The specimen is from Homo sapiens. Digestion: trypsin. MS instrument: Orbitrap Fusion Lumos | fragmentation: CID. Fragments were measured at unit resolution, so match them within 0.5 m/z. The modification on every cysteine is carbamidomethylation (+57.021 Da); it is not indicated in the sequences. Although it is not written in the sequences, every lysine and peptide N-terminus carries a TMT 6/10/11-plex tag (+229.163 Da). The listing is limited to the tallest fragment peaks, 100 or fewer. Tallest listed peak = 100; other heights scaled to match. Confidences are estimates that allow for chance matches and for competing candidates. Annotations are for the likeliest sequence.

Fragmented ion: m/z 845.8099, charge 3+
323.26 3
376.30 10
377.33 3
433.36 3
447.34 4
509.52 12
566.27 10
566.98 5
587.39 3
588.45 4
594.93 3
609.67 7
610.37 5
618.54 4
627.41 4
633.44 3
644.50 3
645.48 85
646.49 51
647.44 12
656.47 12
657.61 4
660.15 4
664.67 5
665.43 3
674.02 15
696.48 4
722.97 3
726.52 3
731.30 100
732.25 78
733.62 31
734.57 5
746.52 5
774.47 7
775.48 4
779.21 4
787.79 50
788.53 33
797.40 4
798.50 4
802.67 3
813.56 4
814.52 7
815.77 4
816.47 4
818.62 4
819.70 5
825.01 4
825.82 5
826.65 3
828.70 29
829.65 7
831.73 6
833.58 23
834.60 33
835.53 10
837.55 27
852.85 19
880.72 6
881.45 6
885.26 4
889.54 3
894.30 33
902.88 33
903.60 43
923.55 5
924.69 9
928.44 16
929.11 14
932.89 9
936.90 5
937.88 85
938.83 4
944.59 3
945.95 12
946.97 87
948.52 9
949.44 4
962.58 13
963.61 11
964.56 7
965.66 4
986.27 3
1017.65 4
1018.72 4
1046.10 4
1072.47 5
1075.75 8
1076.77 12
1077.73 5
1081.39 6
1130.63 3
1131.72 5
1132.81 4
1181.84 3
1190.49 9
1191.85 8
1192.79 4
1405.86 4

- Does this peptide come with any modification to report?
  The answer is no.

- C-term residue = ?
  Lysine, written K.

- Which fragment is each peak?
  y1: 376.30
y1 M+1: 377.33
y2: 447.34
b5(2+): 509.52
b6(2+): 566.27
y4-18: 627.41
y4: 645.48
b9(2+): 731.30
b10(2+): 787.79
y6: 833.58
b12(2+): 902.88
y15(2+): 924.69
y7-18: 944.59
b13(2+): 945.95
y7: 962.58
b5: 1017.65
y8: 1075.75
b6: 1130.63
y9: 1190.49
y11: 1405.86

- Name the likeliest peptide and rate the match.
  KTEAELSQDLETSPTAK - 0.99

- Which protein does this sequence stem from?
  Centrosome-associated protein 350 (CEP350, Q5VT06), residues 2103 to 2119.

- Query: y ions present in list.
  y1, y2, y4, y6, y7, y8, y9, y11 and y15.

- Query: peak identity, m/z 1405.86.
  What appears at m/z 1405.86 is y11, namely the last 11 residues (SQDLETSPTAK), charge 1+.

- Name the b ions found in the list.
  b5, b6, b9, b10, b12 and b13.